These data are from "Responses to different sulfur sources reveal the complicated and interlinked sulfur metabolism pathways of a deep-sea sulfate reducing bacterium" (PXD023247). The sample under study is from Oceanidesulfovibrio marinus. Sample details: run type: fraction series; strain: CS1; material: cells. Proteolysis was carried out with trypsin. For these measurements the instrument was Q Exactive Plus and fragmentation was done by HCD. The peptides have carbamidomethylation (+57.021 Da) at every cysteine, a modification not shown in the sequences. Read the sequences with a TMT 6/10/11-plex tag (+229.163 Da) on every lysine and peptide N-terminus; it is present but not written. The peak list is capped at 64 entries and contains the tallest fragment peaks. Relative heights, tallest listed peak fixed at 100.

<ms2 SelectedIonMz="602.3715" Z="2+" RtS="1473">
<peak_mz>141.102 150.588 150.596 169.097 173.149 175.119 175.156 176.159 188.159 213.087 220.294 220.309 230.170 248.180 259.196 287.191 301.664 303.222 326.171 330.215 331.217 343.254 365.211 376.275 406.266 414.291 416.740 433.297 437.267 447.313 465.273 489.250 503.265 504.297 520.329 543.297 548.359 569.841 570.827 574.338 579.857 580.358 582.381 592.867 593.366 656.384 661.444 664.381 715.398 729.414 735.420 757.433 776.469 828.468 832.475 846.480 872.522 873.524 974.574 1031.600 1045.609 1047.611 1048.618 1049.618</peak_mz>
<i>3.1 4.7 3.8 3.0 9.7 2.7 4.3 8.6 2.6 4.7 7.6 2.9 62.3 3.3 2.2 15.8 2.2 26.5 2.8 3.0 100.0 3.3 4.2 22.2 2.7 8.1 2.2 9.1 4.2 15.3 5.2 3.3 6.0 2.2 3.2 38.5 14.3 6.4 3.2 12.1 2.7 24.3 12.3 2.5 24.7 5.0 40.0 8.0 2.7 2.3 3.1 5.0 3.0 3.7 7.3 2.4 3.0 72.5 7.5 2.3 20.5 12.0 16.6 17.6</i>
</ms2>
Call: TPDLTAK
Match probability: 99%
Competing matches: nothing close
Mods: only the fixed ones
Formula: C48[13C]8H96N10[15N]2O16
Theoretical neutral mass: 1202.7276 Da
Precursor mass error: +0.7 ppm
Intensity explained: 60%
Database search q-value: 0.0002
Species: Oceanidesulfovibrio marinus
Precursor neutral mass: 1202.728 Da
Matched peaks: internal-PD = 213.087, intact tag = 230.170, a1 = 303.222, internal-PDL = 326.171, b1 = 331.217, y1 = 376.275, y6++ = 437.267, y2 = 447.313, b3 = 543.297, y3 = 548.359, precursor-H2O++ = 593.366, b4 = 656.384, y4 = 661.444, b5 = 757.433, y5 = 776.469, b6 = 828.468, y6 = 873.524